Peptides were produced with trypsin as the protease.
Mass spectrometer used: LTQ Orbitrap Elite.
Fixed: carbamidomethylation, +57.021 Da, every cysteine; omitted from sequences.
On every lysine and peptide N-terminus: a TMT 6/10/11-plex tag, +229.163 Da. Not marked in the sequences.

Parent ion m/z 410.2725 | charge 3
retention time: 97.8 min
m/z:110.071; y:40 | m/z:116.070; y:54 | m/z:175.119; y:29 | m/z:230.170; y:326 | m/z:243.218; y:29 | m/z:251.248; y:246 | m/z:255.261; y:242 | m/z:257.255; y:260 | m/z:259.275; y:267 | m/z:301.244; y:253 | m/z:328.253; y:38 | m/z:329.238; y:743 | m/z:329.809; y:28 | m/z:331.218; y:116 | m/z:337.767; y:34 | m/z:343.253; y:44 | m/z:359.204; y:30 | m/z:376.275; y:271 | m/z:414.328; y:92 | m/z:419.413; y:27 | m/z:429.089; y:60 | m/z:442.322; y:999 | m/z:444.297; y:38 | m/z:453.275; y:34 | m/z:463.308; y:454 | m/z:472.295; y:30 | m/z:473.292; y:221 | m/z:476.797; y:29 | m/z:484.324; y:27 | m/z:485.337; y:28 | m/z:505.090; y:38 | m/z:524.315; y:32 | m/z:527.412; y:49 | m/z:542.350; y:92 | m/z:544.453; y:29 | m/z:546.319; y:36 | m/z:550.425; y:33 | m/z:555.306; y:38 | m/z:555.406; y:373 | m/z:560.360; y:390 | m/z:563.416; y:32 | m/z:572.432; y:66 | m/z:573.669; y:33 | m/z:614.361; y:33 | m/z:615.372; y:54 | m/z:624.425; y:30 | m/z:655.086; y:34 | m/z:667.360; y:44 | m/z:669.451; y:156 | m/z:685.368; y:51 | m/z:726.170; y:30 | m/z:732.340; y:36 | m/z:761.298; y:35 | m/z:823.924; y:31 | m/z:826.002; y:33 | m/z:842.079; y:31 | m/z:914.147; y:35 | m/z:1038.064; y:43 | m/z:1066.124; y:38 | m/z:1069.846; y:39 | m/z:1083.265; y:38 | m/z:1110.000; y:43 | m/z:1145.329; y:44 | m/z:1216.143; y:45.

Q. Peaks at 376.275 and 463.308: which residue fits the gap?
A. The gap is 87.033, which matches serine (S), residue mass 87.032.

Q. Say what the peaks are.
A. 230.17 (tag ion); 301.24 (a1+); 329.24 (b1+); 376.28 (y1+); 414.33 (a2+); 442.32 (b2+); 463.31 (y2+); 527.41 (a3+); 542.35 (y3-H2O+); 555.41 (b3+); 560.36 (y3+); 669.45 (b4+)

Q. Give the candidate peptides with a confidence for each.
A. VIINPSK
Confidence: 99%
Alternatives: none

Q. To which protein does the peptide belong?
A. Tumor necrosis factor ligand superfamily member 10 (MGAL_10B011385, A0A8B6DJQ5), residues 72 to 78 (not unique: other genes encoding it, 1).